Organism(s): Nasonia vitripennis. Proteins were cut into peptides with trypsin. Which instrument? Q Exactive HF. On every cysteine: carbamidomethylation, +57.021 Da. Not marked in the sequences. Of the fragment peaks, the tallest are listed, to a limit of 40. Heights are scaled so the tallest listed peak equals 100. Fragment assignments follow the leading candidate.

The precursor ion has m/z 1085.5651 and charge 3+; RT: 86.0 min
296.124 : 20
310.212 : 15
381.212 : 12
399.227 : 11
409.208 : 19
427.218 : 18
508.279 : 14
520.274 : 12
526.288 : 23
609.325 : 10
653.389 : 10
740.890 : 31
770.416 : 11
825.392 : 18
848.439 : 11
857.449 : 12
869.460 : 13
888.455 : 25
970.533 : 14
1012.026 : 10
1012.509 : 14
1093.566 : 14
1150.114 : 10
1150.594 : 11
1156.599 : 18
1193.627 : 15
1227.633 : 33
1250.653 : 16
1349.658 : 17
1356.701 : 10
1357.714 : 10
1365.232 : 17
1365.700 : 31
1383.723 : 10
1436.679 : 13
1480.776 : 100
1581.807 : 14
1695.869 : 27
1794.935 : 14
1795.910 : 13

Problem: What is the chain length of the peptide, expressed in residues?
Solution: Its length is 31 residues.

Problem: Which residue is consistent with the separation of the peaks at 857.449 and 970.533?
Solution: Gap of 113.084 observed, consistent with residue mass 113.084 for leucine or isoleucine (L/I).

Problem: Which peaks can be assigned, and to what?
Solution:
520.27  y5
770.42  y7
857.45  y8
970.53  y9
1156.60  y11
1227.63  y12
1383.72  y14
1480.78  y15
740.89  y15²⁺
1695.87  y17
848.44  y17²⁺
1794.94  y18
1012.03  y20²⁺
1093.57  y21²⁺
1193.63  y23²⁺
427.22  b4
526.29  b5
869.46  b8
1356.70  y26-NH3²⁺
296.12  b3-H2O
409.21  b4-H2O
508.28  b5-H2O
609.33  b6-H2O
399.23  a4
310.21  int. PLV
653.39  int. PLVTEL

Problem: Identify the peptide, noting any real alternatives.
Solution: ESPLVTELSLYDIVNTPGVAADLSHINTASK, 99%

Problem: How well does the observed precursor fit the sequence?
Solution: Theoretical m/z 1085.5645; mass error +0.5 ppm.

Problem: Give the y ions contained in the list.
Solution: y5, y7, y8, y9, y11, y12, y14, y15, y17, y18, y20, y21 and y23.

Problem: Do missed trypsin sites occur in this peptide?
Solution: No site was missed.

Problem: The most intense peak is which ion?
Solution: The ion at m/z 1480.776 is y15, corresponding to the last 15 residues (PGVAADLSHINTASK), charge 1+.